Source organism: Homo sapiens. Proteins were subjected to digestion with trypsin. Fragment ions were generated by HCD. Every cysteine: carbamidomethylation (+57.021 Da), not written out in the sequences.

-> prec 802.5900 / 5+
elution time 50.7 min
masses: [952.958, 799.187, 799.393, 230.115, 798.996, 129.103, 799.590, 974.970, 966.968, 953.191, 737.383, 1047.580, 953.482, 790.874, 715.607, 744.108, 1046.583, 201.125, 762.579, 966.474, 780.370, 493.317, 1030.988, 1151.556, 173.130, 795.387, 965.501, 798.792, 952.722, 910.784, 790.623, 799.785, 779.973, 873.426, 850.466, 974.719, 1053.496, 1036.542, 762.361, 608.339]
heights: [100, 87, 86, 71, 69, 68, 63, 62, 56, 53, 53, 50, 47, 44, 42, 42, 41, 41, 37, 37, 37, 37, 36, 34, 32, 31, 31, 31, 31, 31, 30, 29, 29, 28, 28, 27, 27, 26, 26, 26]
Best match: LSSEDKETMEKAVEEKIEWLESHQDADIEDFKAK at M+1
Estimated confidence: 0.90
PTMs: none | Calculated mass: 4006.8994 Da | Explained intensity: 44% | From protein: Endoplasmic reticulum chaperone BiP (HSPA5, P11021) | Residues: 586-619 | Organism: Homo sapiens | Measured neutral mass: 4007.914 Da (M+1 peak) | Order not shown by the fragments: L1-S2, S3-E10, A12-I17, L20-Q24, F31-K34
Assignments: 129.103 [y1-H2O], 173.130 [a2], 201.125 [b2], 493.317 [y4], 608.339 [y5], 737.383 [y6], 780.370 [b14-H2O²⁺], 798.792 [prec-H2O⁵⁺], 798.996 [prec-NH3⁵⁺], 850.466 [y7], 873.426 [y15²⁺], 910.784 [y23³⁺], 953.482 [y24³⁺], 965.501 [y8], 966.474 [y16²⁺], 966.968 [y16²⁺ isotope], 1030.988 [y17²⁺], 1036.542 [y9], 1053.496 [b27³⁺], 1151.556 [y10]